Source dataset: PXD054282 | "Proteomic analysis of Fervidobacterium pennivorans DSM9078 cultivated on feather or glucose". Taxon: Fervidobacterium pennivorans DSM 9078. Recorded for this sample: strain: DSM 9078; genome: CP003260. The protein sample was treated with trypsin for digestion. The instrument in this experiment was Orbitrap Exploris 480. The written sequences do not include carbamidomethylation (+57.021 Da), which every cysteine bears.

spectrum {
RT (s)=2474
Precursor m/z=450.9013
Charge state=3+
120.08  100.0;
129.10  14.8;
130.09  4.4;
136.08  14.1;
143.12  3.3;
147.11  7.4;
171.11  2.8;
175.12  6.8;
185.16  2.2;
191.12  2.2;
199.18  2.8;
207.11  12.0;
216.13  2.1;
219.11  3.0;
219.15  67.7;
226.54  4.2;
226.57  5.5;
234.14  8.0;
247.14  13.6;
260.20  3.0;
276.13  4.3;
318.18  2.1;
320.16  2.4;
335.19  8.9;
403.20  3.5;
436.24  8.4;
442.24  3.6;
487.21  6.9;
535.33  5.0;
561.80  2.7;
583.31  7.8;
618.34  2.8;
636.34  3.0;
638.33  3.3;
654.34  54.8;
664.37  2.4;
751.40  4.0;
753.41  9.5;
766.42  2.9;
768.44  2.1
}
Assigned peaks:
147.11,y1
260.20,y2
535.33,y4
664.37,y5
751.40,y6
487.21,b4
129.10,y1-H2O
130.09,y1-NH3
120.08,imm(F)
Putative peptide: NKEDISEFQIK
Chance of being right: 99%
Mods: none | Chemical formula: C59H95N15O21 | Theoretical neutral mass: 1349.6827 Da | Intensity explained: 35% | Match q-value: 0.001 | Protein's organism: Fervidobacterium pennivorans | Measured neutral mass: 1349.682 Da
Apparently also in the isolation window: FVAFTTSK (2+, m/z 450.74): y2 234.14, b2 247.14, b3 318.18, y3 335.19, y4 436.24, y5 583.31, y6 654.34, y7 753.41